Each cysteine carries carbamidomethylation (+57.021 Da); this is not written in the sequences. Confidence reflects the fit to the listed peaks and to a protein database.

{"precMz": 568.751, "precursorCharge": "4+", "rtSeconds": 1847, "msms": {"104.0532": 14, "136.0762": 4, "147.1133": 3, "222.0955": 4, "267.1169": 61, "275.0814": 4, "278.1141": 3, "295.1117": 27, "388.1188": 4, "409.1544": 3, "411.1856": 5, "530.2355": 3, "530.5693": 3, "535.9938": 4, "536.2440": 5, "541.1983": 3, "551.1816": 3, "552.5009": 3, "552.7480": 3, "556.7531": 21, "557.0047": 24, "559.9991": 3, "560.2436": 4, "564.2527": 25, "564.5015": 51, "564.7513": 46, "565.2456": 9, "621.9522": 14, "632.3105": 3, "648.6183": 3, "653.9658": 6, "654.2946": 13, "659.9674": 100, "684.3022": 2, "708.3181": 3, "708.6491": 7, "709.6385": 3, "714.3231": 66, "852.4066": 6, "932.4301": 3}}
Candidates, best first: {"MYNCTTTHTLLDHCTFEK": 0.90}
Modified residues: only the fixed ones; Formula: C96H146N26O32S3; Intensity explained: 81%; Cleavages seen: 8 of 17; Neutral mass: 2270.975 Da
Labelled peaks: Imm-M = 104.0532, Imm-Y = 136.0762, y1 = 147.1133, a2 = 267.1169, internal-NC = 275.0814, internal-YN = 278.1141, b2 = 295.1117, b3 = 409.1544, y6^2 = 411.1856, b13^3 = 530.2355, b13^3 isotope = 530.5693, y17^4 = 535.9938, y17^4 isotope = 536.2440, b4-H2O = 551.1816, precursor-H2O^4 = 564.2527, precursor-NH3^4 = 564.5015, precursor-NH3^4 isotope = 564.7513, y15^3 = 621.9522, y10^2 = 632.3105, y16^3 = 659.9674, y5 = 684.3022, y17^3 = 714.3231, y14^2 = 852.4066, y15^2 = 932.4301

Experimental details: Conditions of this sample: run type: standard. The spectra were recorded with HCD fragmentation. The sample consists of synthetic peptides.